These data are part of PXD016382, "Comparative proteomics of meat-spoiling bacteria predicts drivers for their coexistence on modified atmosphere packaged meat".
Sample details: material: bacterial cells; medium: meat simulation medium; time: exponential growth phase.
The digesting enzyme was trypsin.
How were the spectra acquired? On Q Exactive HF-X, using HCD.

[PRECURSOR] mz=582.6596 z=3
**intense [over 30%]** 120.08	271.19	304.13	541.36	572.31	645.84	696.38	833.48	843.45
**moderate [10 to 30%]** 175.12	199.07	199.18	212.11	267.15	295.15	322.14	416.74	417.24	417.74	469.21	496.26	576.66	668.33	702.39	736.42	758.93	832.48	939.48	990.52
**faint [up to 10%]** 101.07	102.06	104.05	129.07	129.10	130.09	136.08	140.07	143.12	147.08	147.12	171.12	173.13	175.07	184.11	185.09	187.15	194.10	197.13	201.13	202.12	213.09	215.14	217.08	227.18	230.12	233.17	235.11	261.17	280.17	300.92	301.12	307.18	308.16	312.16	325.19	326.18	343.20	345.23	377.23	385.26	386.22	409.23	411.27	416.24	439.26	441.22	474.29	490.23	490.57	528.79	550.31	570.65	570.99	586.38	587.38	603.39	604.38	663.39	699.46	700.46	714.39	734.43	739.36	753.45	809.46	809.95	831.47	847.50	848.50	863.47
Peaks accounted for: 175.12 (y1 +R), 541.36 (y4 +PIR), 271.19 (y4^2+), 753.45 (y6 +PD), 377.23 (y6^2+), 528.79 (y9^2+ +ATM), 572.31 (y10^2+ +S), 645.84 (y11^2+ +F), 702.39 (y12^2+ +L), 758.93 (y13^2+ +L), 809.46 (y14^2+ +T), 230.12 (b2 +QT), 343.20 (b3 +L), 736.42 (y6-NH3), 212.11 (b2-H2O), 213.09 (b2-NH3), 325.19 (b3-H2O), 326.18 (b3-NH3), 439.26 (b4-NH3), 101.07 (a1), 202.12 (a2), 576.66 (precursor-H2O^3+), 104.05 (Imm-M), 120.08 (Imm-F)
First choice: QTLLFSATMPDPIRR 0.99
Mods: none
Calculated mass: 1744.9294 Da
Matched intensity: 37%
Cleavages seen: 9 of 14
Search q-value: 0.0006
Organism: Brochothrix thermosphacta
Precursor neutral mass: 1744.957 Da